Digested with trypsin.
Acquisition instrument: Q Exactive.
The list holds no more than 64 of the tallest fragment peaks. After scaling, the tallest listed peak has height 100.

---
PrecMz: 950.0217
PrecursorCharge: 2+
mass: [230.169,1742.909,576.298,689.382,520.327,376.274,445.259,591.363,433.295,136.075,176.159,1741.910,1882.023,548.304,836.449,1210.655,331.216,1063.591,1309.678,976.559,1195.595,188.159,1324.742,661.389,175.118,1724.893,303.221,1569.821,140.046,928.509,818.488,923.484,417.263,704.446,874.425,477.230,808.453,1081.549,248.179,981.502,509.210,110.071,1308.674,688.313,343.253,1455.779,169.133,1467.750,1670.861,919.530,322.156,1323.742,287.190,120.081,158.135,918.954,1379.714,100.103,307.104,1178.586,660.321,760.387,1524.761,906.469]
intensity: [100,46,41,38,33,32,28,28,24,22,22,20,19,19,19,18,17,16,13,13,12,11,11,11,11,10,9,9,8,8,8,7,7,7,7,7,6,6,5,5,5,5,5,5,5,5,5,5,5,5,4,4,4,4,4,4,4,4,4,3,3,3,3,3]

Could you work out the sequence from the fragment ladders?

The precursor has m/z 950.0217 and charge 2+, which gives a neutral mass of 1898.029 Da.

y-ion series, C-terminus onward, starting at 19.018 (water plus a proton):
y1 376.274: +357.256 = K(+229.16)
y2 433.295: +57.021 = G
y3 520.327: +87.032 = S
y4 591.363: +71.036 = A
y5 704.446: +113.083 = L/I
y6 818.488: +114.042 = N
y7 919.530: +101.042 = T
y8 976.559: +57.029 = G
y9 1063.591: +87.032 = S
y10 1210.655: +147.064 = F
y11 1323.742: +113.087 = L/I
From the last y ion up to MH+: 575.29 = a gap of unknown composition

Stepping through the b ions from the N-terminus, beginning from a proton (1.007):
b1 331.216: +330.209 = T with the terminal +229.16
b2 445.259: +114.043 = N
b3 576.298: +131.039 = M
b4 689.382: +113.084 = L/I
b5 836.449: +147.067 = F
b6 923.484: +87.035 = S
b8 1081.549: +158.065 = a gap consistent with A + S, or G + T
b9 1195.595: +114.046 = N
b10 1308.674: +113.079 = L/I
b11 1379.714: +71.040 = A
Gap from the last b ion to MH+ - H2O: 501.31 = a gap of unknown composition

This spectrum was matched to (tmt)-TNMLFSGTNIASGK(tmt), which has a computed mass of 1898.034 Da. The steps do not tell L from I, so the letters chosen there are not shown by the ladders.

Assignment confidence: firm
Ion assignments: 120.081 [imm. F], 230.169 [whole tag], 303.221 [a1], 331.216 [b1], 376.274 [y1], 417.263 [a2], 433.295 [y2], 445.259 [b2], 520.327 [y3], 548.304 [a3], 576.298 [b3], 591.363 [y4], 661.389 [a4], 689.382 [b4], 704.446 [y5], 808.453 [a5], 818.488 [y6], 836.449 [b5], 919.530 [y7], 923.484 [b6], 976.559 [y8], 1063.591 [y9], 1081.549 [b8], 1195.595 [b9], 1210.655 [y10], 1308.674 [b10], 1323.742 [y11], 1379.714 [b11]